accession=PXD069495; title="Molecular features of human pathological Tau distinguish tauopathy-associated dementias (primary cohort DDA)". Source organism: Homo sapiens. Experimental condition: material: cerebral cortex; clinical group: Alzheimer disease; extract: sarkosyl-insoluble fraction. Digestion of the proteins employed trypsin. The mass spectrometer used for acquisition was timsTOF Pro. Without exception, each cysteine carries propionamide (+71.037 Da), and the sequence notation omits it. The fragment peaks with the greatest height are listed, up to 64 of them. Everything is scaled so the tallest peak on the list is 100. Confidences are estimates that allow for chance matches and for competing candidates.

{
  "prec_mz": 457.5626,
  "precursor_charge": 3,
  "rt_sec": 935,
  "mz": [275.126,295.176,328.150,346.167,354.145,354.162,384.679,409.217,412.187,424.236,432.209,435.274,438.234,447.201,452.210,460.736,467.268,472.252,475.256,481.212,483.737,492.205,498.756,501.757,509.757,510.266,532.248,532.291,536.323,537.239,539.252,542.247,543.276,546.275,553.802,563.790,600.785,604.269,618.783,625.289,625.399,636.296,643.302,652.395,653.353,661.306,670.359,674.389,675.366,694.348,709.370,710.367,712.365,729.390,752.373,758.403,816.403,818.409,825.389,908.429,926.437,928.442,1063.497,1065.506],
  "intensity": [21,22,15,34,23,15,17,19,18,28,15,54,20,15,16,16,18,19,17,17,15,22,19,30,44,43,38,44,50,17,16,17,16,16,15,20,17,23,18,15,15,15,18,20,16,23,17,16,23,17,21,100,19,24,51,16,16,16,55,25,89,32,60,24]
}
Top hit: VAHHTDCTFIR (high)
Calculated monoisotopic mass: 1369.6561 Da
Error: +7.2 ppm
Bonds covered: 9 of 10
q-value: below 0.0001
From protein: 26S proteasome regulatory subunit 8 (PSMC5, P62195)
Location: 203-213
Peaks accounted for:
435.274,y3
532.248,y8++
536.323,y4
542.247,b9++
546.275,b5
600.785,y9++
636.296,y10++
643.302,b6-H2O
661.306,b6
710.367,y5
825.389,y6
908.429,y7-H2O
926.437,y7
1063.497,y8